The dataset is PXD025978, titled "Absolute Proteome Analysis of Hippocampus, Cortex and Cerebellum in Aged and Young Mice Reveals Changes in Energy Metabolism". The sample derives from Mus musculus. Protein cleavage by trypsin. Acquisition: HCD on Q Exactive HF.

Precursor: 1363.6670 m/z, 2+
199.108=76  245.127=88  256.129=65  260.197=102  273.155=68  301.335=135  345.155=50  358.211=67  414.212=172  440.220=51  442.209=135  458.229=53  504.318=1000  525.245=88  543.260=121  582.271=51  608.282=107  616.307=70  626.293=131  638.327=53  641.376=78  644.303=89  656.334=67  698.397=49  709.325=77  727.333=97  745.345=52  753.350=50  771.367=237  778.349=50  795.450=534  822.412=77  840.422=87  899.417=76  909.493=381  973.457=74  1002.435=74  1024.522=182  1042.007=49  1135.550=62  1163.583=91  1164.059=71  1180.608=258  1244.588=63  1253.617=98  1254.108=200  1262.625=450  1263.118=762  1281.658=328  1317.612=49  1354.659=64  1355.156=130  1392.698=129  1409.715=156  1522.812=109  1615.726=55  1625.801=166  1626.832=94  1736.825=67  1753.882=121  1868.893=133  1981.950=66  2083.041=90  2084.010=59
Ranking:
* TTPTGWTLDQCIQTGVDNPGHPFIK (prob. 99%)
Modified residues: none
Elemental formula: C121H184N32O38S
Theoretical neutral mass: 2725.3170 Da
Share of listed intensity explained: 79%
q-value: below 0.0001
Protein's organism: Mus musculus
Annotated peaks:
* 199.108 = TP internal
* 245.127 = PF internal
* 256.129 = PTG internal
* 260.197 = y2
* 345.155 = TGW internal
* 358.211 = PFI internal
* 440.220 = b5-18
* 442.209 = PTGW internal
* 458.229 = b5
* 504.318 = y4
* 616.307 = a6
* 626.293 = b6-18
* 641.376 = y5
* 644.303 = b6
* 656.334 = PTGWTL internal
* 698.397 = y6
* 727.333 = b7-18
* 745.345 = b7
* 795.450 = y7
* 840.422 = b8-18
* 909.493 = y8
* 973.457 = b9
* 1024.522 = y9
* 1042.007 = y19^2
* 1163.583 = y21^2
* 1180.608 = y11
* 1253.617 = y23-18^2
* 1254.108 = y23-17^2
* 1262.625 = y23^2
* 1263.118 = y23^2 isotope
* 1281.658 = y12
* 1317.612 = b12
* 1354.659 = precursor-18^2
* 1355.156 = precursor-17^2
* 1392.698 = y13-17
* 1409.715 = y13
* 1522.812 = y14
* 1625.801 = y15
* 1736.825 = y16-17
* 1753.882 = y16
* 1868.893 = y17
* 2083.041 = y19